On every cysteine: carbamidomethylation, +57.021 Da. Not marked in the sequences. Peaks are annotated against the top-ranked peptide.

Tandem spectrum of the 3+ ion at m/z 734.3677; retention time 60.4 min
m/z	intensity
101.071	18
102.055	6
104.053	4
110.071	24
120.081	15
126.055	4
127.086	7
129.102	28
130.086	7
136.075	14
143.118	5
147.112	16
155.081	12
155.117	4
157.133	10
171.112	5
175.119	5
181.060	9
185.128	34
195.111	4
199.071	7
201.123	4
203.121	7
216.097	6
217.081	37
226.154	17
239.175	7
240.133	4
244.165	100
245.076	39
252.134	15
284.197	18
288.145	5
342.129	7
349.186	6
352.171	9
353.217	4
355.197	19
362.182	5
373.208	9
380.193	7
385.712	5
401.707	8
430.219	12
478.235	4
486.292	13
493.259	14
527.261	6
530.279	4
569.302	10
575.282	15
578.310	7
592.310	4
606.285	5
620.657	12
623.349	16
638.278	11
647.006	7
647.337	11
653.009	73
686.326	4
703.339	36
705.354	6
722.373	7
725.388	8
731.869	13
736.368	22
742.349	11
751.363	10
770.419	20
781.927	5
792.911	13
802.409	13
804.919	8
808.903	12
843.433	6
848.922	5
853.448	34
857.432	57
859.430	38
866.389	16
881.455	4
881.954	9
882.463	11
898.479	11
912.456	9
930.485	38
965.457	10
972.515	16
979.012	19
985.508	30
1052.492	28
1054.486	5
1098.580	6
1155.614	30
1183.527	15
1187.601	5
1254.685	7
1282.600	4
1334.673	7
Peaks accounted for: y1 (147.112) | y2 (244.165) | y3 (373.208) | y4 (486.292) | y5 (623.349) | y6 (770.419) | y6++ (385.712) | y7 (898.479) | y8 (985.508) | y8++ (493.259) | y10 (1155.614) | y10++ (578.310) | y11 (1254.685) | y14++ (804.919) | y15++ (853.448) | y16++ (881.954) | y17++ (930.485) | y17+++ (620.657) | y18++ (979.012) | y18+++ (653.009) | b2 (245.076) | b3 (342.129) | y1-H2O (129.102) | y1-NH3 (130.086) | y2-H2O (226.154) | y3-H2O (355.197) | y7-NH3 (881.455) | y10-H2O++ (569.302) | a2 (217.081) | internal-PPG (252.134) | internal-PPGP (349.186) | internal-HLE-H2O (362.182) | internal-HLE (380.193) | internal-FHLE (527.261) | internal-PPGPPE (575.282) | internal-PGPPEQ (606.285) | Imm-Q (101.071) | Imm-E (102.055) | Imm-H (110.071) | Imm-F (120.081) | y16++ M+1 (882.463)
Suggested sequence: DEPPGPPEQVGLSQFHLEPK
Match confidence: 99%
Modified residues: none; Elemental formula: C99H149N25O32; Calculated mass: 2200.0800 Da; Precursor mass error: +0.6 ppm; Bonds covered: 15 of 19; Source protein: Leucine-rich repeat-containing protein 37B (LRRC37B, Q96QE4); Protein positions: 246-265; Protein's organism: Homo sapiens; Measured neutral mass: 2200.081 Da; Order taken from the database: D1-E2, P7-Q9, G11-L12

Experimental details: Organism of origin: Homo sapiens. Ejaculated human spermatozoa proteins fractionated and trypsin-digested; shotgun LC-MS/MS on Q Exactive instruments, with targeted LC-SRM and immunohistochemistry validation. Conditions of this sample: material: ejaculated spermatozoa. Fragmentation = HCD.